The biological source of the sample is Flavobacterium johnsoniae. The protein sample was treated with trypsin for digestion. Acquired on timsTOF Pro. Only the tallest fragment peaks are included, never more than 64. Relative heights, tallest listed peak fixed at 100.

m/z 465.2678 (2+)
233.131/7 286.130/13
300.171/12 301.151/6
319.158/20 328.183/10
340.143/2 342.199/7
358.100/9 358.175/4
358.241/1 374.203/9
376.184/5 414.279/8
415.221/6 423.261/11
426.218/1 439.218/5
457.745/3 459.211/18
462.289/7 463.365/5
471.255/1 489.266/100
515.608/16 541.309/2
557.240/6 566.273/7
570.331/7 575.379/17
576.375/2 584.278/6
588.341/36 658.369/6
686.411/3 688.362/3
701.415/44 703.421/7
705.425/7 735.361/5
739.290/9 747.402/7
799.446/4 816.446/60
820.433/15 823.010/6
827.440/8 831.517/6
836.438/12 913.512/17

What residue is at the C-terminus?
K = lysine.

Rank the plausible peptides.
1. IDLVLGDGK (prob. 99%)

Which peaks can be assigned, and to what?
489.266 = y5, 816.446 = y8, 701.415 = y7, 588.341 = y6, 319.158 = y3, 423.261 = b4-H2O, 570.331 = y6-H2O, 342.199 = b3, 301.151 = y3-H2O, 376.184 = y4, 358.175 = y4-H2O, 471.255 = y5-H2O

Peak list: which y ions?
y3, y4, y5, y6, y7 and y8.

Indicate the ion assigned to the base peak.
The signal at m/z 489.266 corresponds to y5, namely the last 5 residues (LGDGK), charge 1+.

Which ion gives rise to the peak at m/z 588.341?
m/z 588.341 corresponds to y6, i.e. the last 6 residues (VLGDGK), charge 1+.

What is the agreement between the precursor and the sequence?
Calc. m/z 465.2687, error -2.0 ppm.